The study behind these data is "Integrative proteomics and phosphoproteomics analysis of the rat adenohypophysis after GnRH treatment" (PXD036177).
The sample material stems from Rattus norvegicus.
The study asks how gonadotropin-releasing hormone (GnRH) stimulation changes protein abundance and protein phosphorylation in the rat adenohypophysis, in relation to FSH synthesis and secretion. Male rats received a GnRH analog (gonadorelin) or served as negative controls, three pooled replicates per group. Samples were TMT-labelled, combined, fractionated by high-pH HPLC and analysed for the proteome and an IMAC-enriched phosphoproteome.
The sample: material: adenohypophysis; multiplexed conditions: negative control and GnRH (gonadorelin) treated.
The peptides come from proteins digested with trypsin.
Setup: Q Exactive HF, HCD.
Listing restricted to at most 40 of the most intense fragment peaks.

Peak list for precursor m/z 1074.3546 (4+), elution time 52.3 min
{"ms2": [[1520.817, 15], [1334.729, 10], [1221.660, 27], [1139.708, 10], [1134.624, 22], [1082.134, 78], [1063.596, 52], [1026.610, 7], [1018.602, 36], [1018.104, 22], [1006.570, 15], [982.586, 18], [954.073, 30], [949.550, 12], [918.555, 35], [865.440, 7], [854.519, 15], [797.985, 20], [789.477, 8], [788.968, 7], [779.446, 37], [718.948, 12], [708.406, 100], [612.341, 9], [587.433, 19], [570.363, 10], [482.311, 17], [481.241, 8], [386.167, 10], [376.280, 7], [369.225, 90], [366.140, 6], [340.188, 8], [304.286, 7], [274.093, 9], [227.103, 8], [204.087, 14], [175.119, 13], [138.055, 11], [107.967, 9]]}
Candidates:
1) [+229.1629]-K[+229.1629]PGILGDSPLGTLQAGAQPSNSLLGELSAGGGLAPELPPR	secure
Modified residues: a TMT 6/10/11-plex tag on the N-terminus and a TMT 6/10/11-plex tag on K1
Formula: C184[13C]8H319N49[15N]2O59
Ions assigned: {"175.119": "y1", "369.225": "y3", "482.311": "y4", "708.406": "y6", "779.446": "y7", "949.550": "y9", "1006.570": "y10", "1063.596": "y11", "1134.624": "y12", "1221.660": "y13", "1520.817": "y16", "587.433": "b1", "570.363": "b7++", "718.948": "b10++", "797.985": "b12++", "854.519": "b13++", "918.555": "b14++", "954.073": "b15++", "982.586": "b16++", "1018.104": "b17++", "1082.134": "b18++", "789.477": "b12-NH3++", "227.103": "internal PE", "340.188": "internal PEL", "386.167": "internal PSNS", "612.341": "internal PSNSLL", "1018.602": "b17++ M+1"}